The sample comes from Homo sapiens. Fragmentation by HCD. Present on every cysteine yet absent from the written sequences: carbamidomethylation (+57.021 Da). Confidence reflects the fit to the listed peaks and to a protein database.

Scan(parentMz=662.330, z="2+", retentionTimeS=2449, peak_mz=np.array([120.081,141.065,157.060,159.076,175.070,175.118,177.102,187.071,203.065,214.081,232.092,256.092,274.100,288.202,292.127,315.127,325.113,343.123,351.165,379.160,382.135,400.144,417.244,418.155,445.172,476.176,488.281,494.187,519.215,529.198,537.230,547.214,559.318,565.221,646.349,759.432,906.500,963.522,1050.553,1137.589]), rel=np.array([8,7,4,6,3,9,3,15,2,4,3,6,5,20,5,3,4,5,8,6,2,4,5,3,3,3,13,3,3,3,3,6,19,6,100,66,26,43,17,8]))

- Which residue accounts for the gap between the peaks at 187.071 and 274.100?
  Here the gap is 87.029, a match for serine (S) with its residue mass of 87.032.

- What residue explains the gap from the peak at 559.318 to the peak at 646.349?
  Observed difference: 87.031. Matching residue: serine (S). Residue mass: 87.032.

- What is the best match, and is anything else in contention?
  ADSSGFISAAELR (confidence 99%)

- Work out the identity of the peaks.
  y1 = 175.118, y2 = 288.202, y3 = 417.244, y4 = 488.281, y5 = 559.318, y6 = 646.349, y7 = 759.432, y8 = 906.500, y9 = 963.522, y10 = 1050.553, y11 = 1137.589, b2 = 187.071, b3 = 274.100, b5 = 418.155, b6 = 565.221, b3-18 = 256.092, b4-18 = 343.123, b5-18 = 400.144, b6-18 = 547.214, a2 = 159.076, a6 = 537.230, internal SS-18 = 157.060, internal SS = 175.070, internal DS = 203.065, internal SSG-18 = 214.081, internal SSG = 232.092, internal SGF = 292.127, internal SSGF = 379.160, imm F = 120.081

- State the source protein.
  Secretagogin (SCGN, O76038), residues 119 to 131.